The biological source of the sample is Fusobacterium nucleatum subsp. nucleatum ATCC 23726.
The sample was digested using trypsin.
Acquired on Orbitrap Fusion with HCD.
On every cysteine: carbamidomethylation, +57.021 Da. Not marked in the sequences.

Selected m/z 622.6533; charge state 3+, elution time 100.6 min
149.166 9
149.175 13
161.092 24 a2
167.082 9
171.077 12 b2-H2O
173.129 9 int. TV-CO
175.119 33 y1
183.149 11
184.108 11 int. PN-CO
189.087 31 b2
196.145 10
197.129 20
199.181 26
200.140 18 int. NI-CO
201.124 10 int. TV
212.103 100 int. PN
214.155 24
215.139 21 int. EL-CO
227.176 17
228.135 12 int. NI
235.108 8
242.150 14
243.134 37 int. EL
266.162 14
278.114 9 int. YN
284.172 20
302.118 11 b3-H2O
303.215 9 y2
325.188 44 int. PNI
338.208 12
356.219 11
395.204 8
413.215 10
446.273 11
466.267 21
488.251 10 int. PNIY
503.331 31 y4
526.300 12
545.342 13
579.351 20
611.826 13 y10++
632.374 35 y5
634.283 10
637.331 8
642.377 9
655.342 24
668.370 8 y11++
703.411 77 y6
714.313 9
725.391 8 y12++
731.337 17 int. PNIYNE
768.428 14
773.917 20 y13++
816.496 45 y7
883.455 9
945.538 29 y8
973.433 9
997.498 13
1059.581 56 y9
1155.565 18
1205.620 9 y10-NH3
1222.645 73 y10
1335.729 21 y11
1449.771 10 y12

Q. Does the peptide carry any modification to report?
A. No, there is none to report.

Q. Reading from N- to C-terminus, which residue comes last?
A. R (arginine).

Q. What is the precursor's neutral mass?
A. The m/z less the proton mass (1.00728), all multiplied by 3, is 1864.938 Da.

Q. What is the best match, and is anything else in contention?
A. TSMPNIYNELAETVKR
Estimated confidence: 99%

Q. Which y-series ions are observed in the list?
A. y1, y2, y4, y5, y6, y7, y8, y9, y10, y11, y12 and y13.

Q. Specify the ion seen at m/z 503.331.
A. m/z 503.331 represents y4, namely the last 4 residues (TVKR), charge 1+.

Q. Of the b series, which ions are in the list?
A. b2.

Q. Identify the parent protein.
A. Pyruvate, phosphate dikinase (ppdK, D5RDT8), residues 277 to 292.